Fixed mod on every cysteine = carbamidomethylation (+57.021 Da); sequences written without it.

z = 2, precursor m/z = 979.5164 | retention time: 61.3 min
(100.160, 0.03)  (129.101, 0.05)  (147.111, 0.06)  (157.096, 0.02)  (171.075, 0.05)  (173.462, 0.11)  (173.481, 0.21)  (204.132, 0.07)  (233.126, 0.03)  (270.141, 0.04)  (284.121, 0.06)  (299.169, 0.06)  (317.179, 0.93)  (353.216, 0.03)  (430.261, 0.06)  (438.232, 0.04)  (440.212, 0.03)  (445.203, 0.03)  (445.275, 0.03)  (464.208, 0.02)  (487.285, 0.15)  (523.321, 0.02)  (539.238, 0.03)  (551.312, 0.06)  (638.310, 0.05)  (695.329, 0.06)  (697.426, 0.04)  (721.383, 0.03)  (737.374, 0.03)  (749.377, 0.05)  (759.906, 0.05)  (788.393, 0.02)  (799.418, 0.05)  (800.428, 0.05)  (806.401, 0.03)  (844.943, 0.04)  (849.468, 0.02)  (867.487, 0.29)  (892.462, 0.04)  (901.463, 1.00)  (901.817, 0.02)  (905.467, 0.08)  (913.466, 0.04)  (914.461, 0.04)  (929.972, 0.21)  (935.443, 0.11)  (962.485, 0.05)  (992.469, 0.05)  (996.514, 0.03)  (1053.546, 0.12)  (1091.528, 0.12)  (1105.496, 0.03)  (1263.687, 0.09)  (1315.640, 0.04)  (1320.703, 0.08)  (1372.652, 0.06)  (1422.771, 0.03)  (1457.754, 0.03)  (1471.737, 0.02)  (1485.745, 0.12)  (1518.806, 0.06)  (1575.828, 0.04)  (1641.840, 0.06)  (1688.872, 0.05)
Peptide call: VGP[Oxidation]P[Oxidation]GPTGPIGEP[Oxidation]GPIGLP[Oxidation]GK [fair, 75%]
Precursor neutral mass: 1957.018 Da
Assigned peaks: [(901.463, "y19++"), (317.179, "y3"), (867.487, "y9"), (929.972, "y20++"), (487.285, "y5"), (1091.528, "b12"), (1053.546, "y11"), (1263.687, "y13"), (1320.703, "y14"), (905.467, "b10"), (204.132, "y2"), (695.329, "b8"), (284.121, "GP[Oxidation]P[Oxidation] internal"), (299.169, "y3-H2O"), (430.261, "y4"), (147.111, "y1"), (551.312, "P[Oxidation]GPIGL internal"), (1641.840, "b18"), (1518.806, "y16"), (1688.872, "y18"), (638.310, "b7"), (759.906, "y16++"), (129.101, "a2"), (962.485, "b11"), (171.075, "GP[Oxidation] internal"), (270.141, "b3"), (844.943, "y18++"), (892.462, "y19-H2O++"), (438.232, "P[Oxidation]GPIG internal"), (697.426, "y7"), (1575.828, "y17"), (539.238, "P[Oxidation]P[Oxidation]GPTG internal"), (440.212, "b5"), (157.096, "b2"), (1471.737, "b16")]

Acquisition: Material from Labeo rohita was analysed. Conditions of this sample: material: intestine tissue; treatment: vehicle (PBS injection); time: 48 hours post infection. The digesting enzyme was trypsin. Acquisition details: instrument Orbitrap Fusion, fragmentation HCD.